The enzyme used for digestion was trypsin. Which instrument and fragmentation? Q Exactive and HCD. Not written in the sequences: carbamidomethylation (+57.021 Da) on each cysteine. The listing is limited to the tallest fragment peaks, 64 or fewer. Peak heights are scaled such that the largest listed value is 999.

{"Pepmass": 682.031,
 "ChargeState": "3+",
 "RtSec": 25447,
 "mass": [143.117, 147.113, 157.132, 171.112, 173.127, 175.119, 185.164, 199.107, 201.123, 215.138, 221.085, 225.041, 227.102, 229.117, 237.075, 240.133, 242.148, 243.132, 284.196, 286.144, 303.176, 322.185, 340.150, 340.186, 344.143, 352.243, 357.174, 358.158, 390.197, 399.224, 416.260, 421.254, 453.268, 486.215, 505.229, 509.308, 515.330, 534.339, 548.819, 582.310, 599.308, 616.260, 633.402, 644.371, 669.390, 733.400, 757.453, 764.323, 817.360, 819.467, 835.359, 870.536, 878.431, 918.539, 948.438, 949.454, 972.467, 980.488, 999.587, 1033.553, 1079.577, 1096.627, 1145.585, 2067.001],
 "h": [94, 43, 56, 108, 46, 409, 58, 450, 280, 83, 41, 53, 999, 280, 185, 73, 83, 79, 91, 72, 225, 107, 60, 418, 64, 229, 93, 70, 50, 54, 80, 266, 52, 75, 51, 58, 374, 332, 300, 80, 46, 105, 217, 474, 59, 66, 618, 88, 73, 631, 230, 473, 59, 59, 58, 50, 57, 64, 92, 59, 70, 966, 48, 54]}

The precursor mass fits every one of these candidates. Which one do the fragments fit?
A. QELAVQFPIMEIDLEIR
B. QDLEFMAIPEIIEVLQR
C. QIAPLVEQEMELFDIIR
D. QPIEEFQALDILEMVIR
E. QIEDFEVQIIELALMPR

Choice B (QDLEFMAIPEIIEVLQR). How many b and y ions does each candidate match? 1 for A, 15 for B, 2 for C, 1 for D and 3 for E.

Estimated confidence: very strong, 99%
Fragment annotation:
175.119  y1
199.107  internal-PE-CO
201.123  internal-DL-CO
215.138  internal-LE-CO
227.102  internal-PE
229.117  internal-DL
242.148  internal-LQ
243.132  internal-LE
286.144  y2-NH3
303.176  y2
340.150  b3-NH3
340.186  internal-IPE
357.174  b3
358.158  internal-DLE
390.197  internal-LEF
416.260  y3
453.268  internal-IPEI
486.215  b4
505.229  internal-DLEF
515.330  y4
548.819  y9^2
582.310  internal-PEIIE
616.260  b5-NH3
644.371  y5
757.453  y6
764.323  b6
817.360  b7-H2O
835.359  b7
870.536  y7
948.438  b8
999.587  y8
1096.627  y9
Probably co-isolated: VGTVGLAAIDLDVGEVLVFR, 3+, precursor 681.72. Ions: y2 322.185, y3 421.254, y4 534.339, y5 633.402, b8 669.390, y7 819.467, y8 918.539